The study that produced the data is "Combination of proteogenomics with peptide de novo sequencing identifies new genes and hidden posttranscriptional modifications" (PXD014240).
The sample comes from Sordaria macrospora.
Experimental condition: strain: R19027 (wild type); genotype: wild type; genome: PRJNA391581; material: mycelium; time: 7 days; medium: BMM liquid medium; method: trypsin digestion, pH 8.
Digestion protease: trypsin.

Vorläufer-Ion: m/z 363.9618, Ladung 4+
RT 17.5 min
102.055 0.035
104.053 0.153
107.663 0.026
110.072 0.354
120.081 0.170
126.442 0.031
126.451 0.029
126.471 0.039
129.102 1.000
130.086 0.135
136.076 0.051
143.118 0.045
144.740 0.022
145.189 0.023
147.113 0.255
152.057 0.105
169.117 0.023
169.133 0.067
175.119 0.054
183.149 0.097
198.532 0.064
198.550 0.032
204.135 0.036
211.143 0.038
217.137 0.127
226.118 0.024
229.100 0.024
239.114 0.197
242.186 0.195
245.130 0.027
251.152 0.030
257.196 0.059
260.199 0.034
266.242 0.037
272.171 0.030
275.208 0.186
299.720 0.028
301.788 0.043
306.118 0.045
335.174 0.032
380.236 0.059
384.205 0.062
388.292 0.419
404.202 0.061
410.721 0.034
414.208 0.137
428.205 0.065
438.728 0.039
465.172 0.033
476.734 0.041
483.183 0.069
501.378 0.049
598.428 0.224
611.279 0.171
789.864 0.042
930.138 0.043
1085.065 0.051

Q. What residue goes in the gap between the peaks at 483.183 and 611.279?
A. A gap of 128.096 fits lysine (K), residue mass 128.095.

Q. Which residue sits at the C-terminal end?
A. Lysine (K).

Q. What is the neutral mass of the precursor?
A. 1451.818 Da, found by subtracting 1.00728 from the m/z and multiplying the difference by 4.

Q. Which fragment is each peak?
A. 147.11 is y1 +K | 275.21 is y2 +K | 388.29 is y3 +L | 501.38 is y4 +I | 598.43 is y5 +P | 299.72 is y5^2 | 239.11 is b2 +HT | 483.18 is b4 +ED | 611.28 is b5 +K | 428.21 is b7^2 +IM | 476.73 is b8^2 +P | 129.10 is y1-H2O | 130.09 is y1-NH3 | 257.20 is y2-H2O | 465.17 is b4-H2O | 183.15 is int. PI-CO | 211.14 is int. PI | 217.14 is int. IM-CO | 229.10 is int. MP | 242.19 is int. KI | 245.13 is int. IM | 102.06 is immonium E | 104.05 is immonium M | 110.07 is immonium H

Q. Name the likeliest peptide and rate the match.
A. HTEDKIMPILKK
Confidence: very strong, 99%

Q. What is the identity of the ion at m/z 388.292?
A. The annotation at m/z 388.292 is y3, which stands for the last 3 residues (LKK), charge 1+.

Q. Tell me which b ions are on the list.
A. b2, b4, b5, b7 and b8.